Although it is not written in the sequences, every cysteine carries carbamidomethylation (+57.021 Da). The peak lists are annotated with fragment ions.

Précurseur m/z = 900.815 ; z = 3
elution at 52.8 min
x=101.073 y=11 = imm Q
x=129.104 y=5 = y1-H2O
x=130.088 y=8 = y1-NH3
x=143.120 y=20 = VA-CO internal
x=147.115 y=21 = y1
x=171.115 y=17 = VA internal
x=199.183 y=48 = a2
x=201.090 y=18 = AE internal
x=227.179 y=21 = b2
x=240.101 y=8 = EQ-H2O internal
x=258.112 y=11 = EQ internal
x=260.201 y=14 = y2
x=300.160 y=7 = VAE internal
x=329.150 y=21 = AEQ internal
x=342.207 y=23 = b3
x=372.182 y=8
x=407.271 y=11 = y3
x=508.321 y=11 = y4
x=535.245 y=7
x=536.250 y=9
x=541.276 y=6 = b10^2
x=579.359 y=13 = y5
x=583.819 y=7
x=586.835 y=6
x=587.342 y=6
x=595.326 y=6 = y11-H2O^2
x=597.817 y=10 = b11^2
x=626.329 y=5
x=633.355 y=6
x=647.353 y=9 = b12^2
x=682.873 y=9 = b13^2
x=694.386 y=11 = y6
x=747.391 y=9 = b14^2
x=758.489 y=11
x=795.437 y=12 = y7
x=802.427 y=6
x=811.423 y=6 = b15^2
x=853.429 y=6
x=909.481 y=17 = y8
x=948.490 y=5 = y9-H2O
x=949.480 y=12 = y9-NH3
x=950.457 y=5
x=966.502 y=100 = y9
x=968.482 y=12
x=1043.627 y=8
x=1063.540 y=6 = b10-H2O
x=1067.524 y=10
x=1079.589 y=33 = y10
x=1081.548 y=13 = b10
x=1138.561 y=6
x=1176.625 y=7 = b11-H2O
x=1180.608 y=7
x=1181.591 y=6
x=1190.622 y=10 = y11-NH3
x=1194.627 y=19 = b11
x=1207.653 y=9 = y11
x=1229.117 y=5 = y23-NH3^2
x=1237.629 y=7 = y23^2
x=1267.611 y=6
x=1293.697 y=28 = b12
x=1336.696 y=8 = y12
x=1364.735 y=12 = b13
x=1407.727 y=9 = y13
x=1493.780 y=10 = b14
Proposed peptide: LIDVTNNHSSLVAEQLGNTDATFIK
Estimated probability: 99%
Modified residues: none
Molecular formula: C117H190N32O41
Matched intensity: 83%
Backbone bonds with an ion: 17 of 24
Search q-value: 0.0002
Organism: Carnobacterium divergens
Observed mass: 2699.423 Da

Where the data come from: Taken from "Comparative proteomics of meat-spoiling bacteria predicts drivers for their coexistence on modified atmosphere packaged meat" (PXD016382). The sample was digested using trypsin. Precursors were fragmented using HCD; instrument: Q Exactive HF-X.